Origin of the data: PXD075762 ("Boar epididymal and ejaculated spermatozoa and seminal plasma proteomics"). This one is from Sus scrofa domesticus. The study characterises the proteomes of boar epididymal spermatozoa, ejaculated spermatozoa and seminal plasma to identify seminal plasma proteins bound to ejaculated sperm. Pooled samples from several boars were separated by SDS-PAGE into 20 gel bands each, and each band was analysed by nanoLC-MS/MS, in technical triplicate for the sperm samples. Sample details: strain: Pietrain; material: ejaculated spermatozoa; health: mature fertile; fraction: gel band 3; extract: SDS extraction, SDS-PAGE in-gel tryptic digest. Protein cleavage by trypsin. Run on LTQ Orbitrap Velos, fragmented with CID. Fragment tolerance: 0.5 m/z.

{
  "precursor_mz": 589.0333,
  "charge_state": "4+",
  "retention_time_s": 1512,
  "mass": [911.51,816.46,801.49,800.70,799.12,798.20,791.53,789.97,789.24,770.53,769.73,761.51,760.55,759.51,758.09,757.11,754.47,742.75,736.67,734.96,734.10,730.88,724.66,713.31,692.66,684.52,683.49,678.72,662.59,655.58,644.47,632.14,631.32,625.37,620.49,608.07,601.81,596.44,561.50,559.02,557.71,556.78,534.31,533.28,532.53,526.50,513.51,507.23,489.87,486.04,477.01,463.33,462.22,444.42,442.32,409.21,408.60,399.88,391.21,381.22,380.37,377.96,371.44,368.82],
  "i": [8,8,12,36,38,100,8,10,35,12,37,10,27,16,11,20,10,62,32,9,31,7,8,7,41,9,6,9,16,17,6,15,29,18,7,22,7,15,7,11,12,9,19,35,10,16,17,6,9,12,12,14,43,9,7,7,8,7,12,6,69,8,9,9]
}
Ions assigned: 391.21 [y3], 462.22 [y4], 533.28 [y5], 662.59 [y6], 759.51 [y7], 380.37 [y7 2+], 816.46 [y8], 692.66 [y14 2+], 757.11 [y15 2+], 800.70 [y16 2+], 742.75 [y23 3+], 442.32 [b5], 596.44 [b7], 683.49 [b8], 754.47 [b9], 377.96 [b9 2+], 486.04 [b11 2+], 734.10 [b16 2+], 769.73 [b17 2+], 798.20 [b18 2+], 644.47 [y6-H2O], 791.53 [y16-H2O 2+], 444.42 [y9 2+ or y4-H2O], 463.33 [y4 isotope]
Peptide candidates:
* GAGKQPGSASEGRGPEAGPEAASER	near certain
Mods: none; Calculated monoisotopic mass: 2352.1054 Da; Share of listed intensity explained: 54%; Cleavages seen: 14 of 24